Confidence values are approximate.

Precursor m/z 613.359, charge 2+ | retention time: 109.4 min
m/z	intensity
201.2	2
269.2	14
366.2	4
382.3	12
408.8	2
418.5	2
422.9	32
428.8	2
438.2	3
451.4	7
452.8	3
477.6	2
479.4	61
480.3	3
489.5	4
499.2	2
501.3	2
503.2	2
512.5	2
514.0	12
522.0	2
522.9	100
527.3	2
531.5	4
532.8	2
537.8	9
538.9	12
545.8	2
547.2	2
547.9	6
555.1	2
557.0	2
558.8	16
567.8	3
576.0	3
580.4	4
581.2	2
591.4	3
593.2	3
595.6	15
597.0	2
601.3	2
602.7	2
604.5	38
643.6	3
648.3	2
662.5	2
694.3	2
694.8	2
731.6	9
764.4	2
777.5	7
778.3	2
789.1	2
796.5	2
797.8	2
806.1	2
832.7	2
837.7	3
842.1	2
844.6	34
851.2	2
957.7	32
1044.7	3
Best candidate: (+304.21)-LAQNILSY
Assignment confidence: 99%
Runners-up: nothing close
Modified residues: a TMTpro tag on the N-terminus
Chemical formula: C50[13C]7H93N11[15N]2O16
Monoisotopic mass: 1224.7039 Da
Cleavages seen: 6 of 7
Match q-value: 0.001
Protein match: BAG family molecular chaperone regulator 5 (Bag5, Q8CI32)
Organism: Mus musculus
Cleavage: one end was not made by the enzyme
Assignments: 269.2 -> y2, 382.3 -> y3, 418.5 -> b1, 489.5 -> b2, 731.6 -> b4, 844.6 -> b5, 957.7 -> b6, 1044.7 -> b7, 591.4 -> y5-H2O, 604.5 -> parent-H2O++

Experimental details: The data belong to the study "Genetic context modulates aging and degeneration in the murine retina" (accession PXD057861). Species: Mus musculus. Experimental condition: material: retina; mixed conditions: nine mouse strains at 4, 12 and 18 months, both sexes, plus pooled carrier channel. The protein sample was treated with trypsin for digestion. Instrument: Orbitrap Eclipse (fragmentation by CID). Low-resolution MS/MS; allow 0.5 m/z on fragment masses.